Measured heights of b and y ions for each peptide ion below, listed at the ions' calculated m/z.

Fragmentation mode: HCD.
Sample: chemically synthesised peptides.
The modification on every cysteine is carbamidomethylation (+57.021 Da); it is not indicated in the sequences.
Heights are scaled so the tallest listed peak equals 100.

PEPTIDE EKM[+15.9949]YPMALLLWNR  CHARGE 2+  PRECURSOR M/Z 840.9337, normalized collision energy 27
175.12,6 [y(1)];
258.14,10 [b(2)];
289.16,4 [y(2)];
405.18,12 [b(3)];
475.24,11 [y(3)];
557.32,5 [y(9)^2+];
568.24,16 [b(4)];
588.33,10 [y(4)];
638.85,3 [y(10)^2+];
701.41,11 [y(5)];
776.41,9 [y(12)^2+];
814.49,7 [y(6)];
885.53,7 [y(7)];
980.46,3 [b(8)];
1016.57,8 [y(8)];
1113.62,100 [y(9)];
1206.63,3 [b(10)];
1276.69,34 [y(10)];
1423.72,15 [y(11)]

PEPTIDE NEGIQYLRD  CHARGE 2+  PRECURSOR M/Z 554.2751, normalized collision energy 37
134.04,3 [y(1)];
244.09,80 [b(2)];
290.15,21 [y(2)];
301.11,44 [b(3)];
403.23,21 [y(3)];
414.20,3 [b(4)];
566.29,53 [y(4)];
694.35,81 [y(5)];
705.32,1 [b(6)];
807.44,20 [y(6)];
864.46,100 [y(7)];
993.50,7 [y(8)]

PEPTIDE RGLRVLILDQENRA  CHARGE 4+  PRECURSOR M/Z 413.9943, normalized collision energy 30
242.16,3 [b(4)^2+];
246.16,5 [y(2)];
291.70,6 [b(5)^2+];
309.15,1 [y(5)^2+];
348.24,44 [b(6)^2+];
360.20,43 [y(3)];
404.78,100 [b(7)^2+];
461.32,39 [b(8)^2+];
489.24,34 [y(4)];
518.83,80 [b(9)^2+];
582.86,11 [b(10)^2+];
617.30,10 [y(5)];
732.33,4 [y(6)]

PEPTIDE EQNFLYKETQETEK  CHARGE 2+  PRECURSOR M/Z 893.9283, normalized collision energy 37
147.11,62 [y(1)];
258.11,100 [b(2)];
276.16,44 [y(2)];
372.15,64 [b(3)];
377.20,64 [y(3)];
506.25,35 [y(4)];
519.22,40 [b(4)];
632.30,15 [b(5)];
634.30,25 [y(5)];
634.82,9 [y(10)^2+];
735.35,82 [y(6)];
864.39,75 [y(7)];
992.49,85 [y(8)];
1052.50,9 [b(8)];
1155.55,98 [y(9)];
1268.64,42 [y(10)]

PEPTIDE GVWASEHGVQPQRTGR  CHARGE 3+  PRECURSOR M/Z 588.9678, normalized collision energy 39
157.10,9 [b(2)];
175.12,14 [y(1)];
232.14,4 [y(2)];
333.19,10 [y(3)];
343.18,16 [b(3)];
357.70,8 [y(6)^2+];
414.21,4 [b(4)];
421.73,6 [y(7)^2+];
471.27,8 [y(8)^2+];
489.29,2 [y(4)];
499.78,63 [y(9)^2+];
501.25,2 [b(5)];
568.31,95 [y(10)^2+];
632.83,24 [y(11)^2+];
676.34,86 [y(12)^2+];
711.86,100 [y(13)^2+];
714.40,13 [y(6)];
716.86,1 [b(13)^2+];
767.35,4 [b(7)];
795.89,5 [b(15)^2+];
804.90,47 [y(14)^2+];
842.46,13 [y(7)];
941.53,2 [y(8)];
998.55,6 [y(9)]

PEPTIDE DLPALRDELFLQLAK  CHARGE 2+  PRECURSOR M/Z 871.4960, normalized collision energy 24
147.11,8 [y(1)];
218.15,11 [y(2)];
229.12,2 [b(2)];
331.23,9 [y(3)];
397.21,1 [b(4)];
459.29,6 [y(4)];
572.38,5 [y(5)];
585.81,6 [b(10)^2+];
642.35,8 [b(11)^2+];
666.39,2 [b(6)];
706.38,15 [b(12)^2+];
719.45,2 [y(6)];
757.44,20 [y(13)^2+];
762.92,11 [b(13)^2+];
781.42,3 [b(7)];
798.44,4 [b(14)^2+];
813.98,100 [y(14)^2+];
832.53,2 [y(7)];
910.46,4 [b(8)];
961.57,4 [y(8)];
1023.55,7 [b(9)];
1076.60,1 [y(9)];
1170.62,9 [b(10)];
1283.70,12 [b(11)];
1411.76,11 [b(12)];
1513.87,1 [y(13)];
1524.84,8 [b(13)];
1595.88,8 [b(14)]